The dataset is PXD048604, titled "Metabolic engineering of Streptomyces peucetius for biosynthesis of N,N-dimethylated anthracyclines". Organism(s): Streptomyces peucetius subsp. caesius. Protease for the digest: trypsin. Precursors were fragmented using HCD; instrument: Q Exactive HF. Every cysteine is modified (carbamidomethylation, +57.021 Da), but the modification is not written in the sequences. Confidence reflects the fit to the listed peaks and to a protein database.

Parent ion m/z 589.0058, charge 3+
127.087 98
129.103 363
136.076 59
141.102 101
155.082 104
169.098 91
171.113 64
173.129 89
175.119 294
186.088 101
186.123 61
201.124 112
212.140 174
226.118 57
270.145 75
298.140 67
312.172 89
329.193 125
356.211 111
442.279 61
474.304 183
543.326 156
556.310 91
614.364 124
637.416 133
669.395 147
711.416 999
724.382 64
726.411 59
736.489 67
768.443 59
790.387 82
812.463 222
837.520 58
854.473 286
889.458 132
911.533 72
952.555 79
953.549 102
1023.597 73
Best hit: KLGEAGLGQVTPATLGPR
Match probability: 99%
PTMs: none | Molecular formula: C77H133N23O24 | Calculated mass: 1763.9894 Da | Matched intensity: 67% | Backbone bonds with an ion: 11 of 17 | Order not shown by the fragments: K1-G6, G16-P17
Annotation: int GP-CO = 127.09 | b3-H2O(2+) = 141.10 | int GP = 155.08 | int PA = 169.10 | int LG = 171.11 | int VT-CO = 173.13 | y1 = 175.12 | int GQ = 186.09 | int VT = 201.12 | b6-NH3(2+) = 270.15 | y3 = 329.19 | y7(2+) = 356.21 | y4 = 442.28 | y5 = 543.33 | b6 = 556.31 | y6 = 614.36 | b7 = 669.40 | y7 = 711.42 | b8 = 726.41 | y8 = 812.46 | b9 = 854.47 | y9 = 911.53 | b10 = 953.55